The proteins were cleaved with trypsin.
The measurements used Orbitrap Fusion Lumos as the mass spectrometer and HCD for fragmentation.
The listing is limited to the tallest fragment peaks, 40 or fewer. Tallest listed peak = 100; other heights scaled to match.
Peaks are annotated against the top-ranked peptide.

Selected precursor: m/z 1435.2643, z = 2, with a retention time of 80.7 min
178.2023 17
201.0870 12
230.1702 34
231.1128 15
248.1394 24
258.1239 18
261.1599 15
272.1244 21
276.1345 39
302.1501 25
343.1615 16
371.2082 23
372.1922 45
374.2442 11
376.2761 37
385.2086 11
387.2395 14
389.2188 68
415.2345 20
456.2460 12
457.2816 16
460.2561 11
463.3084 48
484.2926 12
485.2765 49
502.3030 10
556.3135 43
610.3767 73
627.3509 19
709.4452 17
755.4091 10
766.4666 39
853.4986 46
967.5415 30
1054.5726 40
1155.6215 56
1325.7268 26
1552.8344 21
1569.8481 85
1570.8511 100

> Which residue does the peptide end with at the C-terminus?
K (lysine).

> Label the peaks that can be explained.
376.2761: y1, 463.3084: y2, 610.3767: y3, 709.4452: y4, 766.4666: y5, 853.4986: y6, 967.5415: y7, 1054.5726: y8, 1155.6215: y9, 1325.7268: y11, 1569.8481: y13, 276.1345: b2, 389.2188: b3, 502.3030: b4, 1552.8344: y13-NH3, 258.1239: b2-H2O, 371.2082: b3-H2O, 372.1922: b3-NH3, 484.2926: b4-H2O, 485.2765: b4-NH3, 556.3135: b5-NH3, 627.3509: b6-NH3, 755.4091: b7-H2O, 248.1394: a2, 201.0870: int AE, 261.1599: int FL, 272.1244: int AAE, 302.1501: int PFG, 343.1615: int AAEA, 374.2442: int FLL, 385.2086: int LAAE, 415.2345: int IPFG, 230.1702: whole tag, 1570.8511: y13 iso1

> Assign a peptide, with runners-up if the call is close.
- QFLLAAEAIDDIPFGITSNSGVFSK[TMT6plex], probability 0.99

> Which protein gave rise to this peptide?
Protein disulfide-isomerase (P4hb, P09103), residues 173 to 197.